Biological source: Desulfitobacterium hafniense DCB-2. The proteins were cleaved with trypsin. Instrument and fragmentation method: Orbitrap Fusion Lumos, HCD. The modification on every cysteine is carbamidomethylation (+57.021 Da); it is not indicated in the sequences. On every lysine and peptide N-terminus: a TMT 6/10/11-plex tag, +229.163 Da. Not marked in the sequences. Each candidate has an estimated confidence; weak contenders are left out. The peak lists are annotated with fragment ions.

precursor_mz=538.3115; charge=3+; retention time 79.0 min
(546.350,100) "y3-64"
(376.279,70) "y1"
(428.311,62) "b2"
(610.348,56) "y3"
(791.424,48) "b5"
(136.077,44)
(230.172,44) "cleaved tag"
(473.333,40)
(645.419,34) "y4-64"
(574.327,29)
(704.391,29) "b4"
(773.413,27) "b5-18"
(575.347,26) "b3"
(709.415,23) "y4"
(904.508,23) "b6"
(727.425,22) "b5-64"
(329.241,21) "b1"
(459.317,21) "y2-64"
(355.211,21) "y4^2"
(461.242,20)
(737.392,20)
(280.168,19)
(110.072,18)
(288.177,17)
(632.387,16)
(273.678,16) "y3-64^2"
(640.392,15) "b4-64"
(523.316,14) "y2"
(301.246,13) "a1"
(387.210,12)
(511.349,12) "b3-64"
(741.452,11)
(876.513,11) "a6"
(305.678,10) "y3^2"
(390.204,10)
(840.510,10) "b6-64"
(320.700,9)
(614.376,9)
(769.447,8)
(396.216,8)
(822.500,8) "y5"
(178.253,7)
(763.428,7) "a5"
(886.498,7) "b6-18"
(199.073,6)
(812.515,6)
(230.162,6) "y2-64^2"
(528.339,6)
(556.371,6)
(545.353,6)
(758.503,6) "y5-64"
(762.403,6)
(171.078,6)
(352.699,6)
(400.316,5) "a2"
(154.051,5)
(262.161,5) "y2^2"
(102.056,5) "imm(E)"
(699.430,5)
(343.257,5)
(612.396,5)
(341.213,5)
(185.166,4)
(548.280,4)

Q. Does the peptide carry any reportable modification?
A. Yes, the peptide bears oxidation on M3 and oxidation on M9.

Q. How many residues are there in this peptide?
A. The peptide is 10 residues long.

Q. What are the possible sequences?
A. VVM[Oxidation]ESLVSM[Oxidation]K
Assignment confidence: 99%

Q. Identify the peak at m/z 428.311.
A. Assignment for m/z 428.311: b2, i.e. the first 2 residues (VV), charge 1+.

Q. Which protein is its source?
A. Delta-aminolevulinic acid dehydratase (Dhaf_3351, B8G2L9), residues 293 to 302.

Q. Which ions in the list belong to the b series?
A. b1, b2, b3, b4, b5 and b6.

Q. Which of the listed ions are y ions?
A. y1, y2, y3, y4 and y5.